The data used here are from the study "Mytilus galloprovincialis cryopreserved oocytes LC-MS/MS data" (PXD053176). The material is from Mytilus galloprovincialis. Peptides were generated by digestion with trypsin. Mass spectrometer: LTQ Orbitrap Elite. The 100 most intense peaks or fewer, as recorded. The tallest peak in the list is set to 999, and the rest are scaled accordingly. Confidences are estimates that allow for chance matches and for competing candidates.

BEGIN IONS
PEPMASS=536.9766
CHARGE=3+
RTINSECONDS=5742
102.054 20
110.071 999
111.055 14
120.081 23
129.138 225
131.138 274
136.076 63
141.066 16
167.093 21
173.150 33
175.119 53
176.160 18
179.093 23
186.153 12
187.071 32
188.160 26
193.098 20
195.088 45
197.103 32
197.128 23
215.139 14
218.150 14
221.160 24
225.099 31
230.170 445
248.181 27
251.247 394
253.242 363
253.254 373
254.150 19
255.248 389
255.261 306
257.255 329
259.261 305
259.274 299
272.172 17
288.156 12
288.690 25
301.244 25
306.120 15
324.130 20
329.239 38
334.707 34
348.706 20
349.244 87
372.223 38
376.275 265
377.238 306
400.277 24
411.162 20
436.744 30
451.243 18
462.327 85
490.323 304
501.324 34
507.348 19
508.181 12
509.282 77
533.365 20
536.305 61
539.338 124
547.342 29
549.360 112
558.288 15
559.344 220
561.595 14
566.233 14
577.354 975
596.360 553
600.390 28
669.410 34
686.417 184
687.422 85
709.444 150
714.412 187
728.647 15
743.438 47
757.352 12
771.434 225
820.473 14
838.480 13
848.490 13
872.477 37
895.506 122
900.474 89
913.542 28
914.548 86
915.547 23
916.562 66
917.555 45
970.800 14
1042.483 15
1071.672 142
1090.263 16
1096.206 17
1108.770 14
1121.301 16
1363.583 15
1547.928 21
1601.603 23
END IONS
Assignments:
376.275 → y1
539.338 → y2
596.360 → y3
709.444 → y4
838.480 → y5
895.506 → y6
377.238 → b1
490.323 → b2
577.354 → b3
714.412 → b4
771.434 → b5
900.474 → b6
820.473 → y5-H2O
559.344 → b3-H2O
348.706 → b4-H2O^2
349.244 → a1
462.327 → a2
549.360 → a3
686.417 → a4
743.438 → a5
872.477 → a6
167.093 → int. HG-CO
187.071 → int. GE
195.088 → int. HG
197.103 → int. SH-CO
225.099 → int. SH
306.120 → int. HGE-H2O
324.130 → int. HGE
411.162 → int. SHGE
102.054 → Imm-E
110.071 → Imm-H
120.081 → Imm-F
136.076 → Imm-Y
230.170 → whole tag
129.138 → tag reporter
131.138 → tag reporter
687.422 → a4 M+1
Proposed sequence: [+229.1629]-FISHGEIGYK[+229.1629] - very strong, 99%
Modified residues: a TMT 6/10/11-plex tag on the N-terminus and a TMT 6/10/11-plex tag on K10; Calculated monoisotopic mass: 1607.9077 Da; Precursor error: +0.2 ppm; Cleavages seen: 9 of 9; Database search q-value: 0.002; Protein: VWFD domain-containing protein (MGAL_10B092382A, A0A8B6HNF8); Residues whose order the peaks leave open: none